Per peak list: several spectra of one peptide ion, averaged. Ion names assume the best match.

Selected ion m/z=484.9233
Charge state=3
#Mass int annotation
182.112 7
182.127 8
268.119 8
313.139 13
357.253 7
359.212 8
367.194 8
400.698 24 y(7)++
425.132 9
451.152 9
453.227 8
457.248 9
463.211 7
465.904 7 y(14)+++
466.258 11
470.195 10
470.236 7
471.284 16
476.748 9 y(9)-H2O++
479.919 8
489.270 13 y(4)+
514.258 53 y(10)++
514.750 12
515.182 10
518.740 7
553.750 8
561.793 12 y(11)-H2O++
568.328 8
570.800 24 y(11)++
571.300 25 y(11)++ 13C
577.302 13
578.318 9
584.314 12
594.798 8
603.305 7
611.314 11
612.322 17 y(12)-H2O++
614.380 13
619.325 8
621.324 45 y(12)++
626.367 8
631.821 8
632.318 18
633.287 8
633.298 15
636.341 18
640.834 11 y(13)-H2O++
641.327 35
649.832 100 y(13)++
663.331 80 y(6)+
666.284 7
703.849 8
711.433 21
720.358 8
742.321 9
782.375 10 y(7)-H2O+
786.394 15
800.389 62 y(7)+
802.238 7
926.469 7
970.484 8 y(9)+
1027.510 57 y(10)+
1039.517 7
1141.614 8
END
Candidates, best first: {"GPGTIGGLHSSNSLR": "99%"}
Modified residues: none
Formula: C60H101N21O21
Theoretical neutral mass: 1451.7481 Da

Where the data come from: The biological source of the sample is Zea mays. Fragmentation type: CID.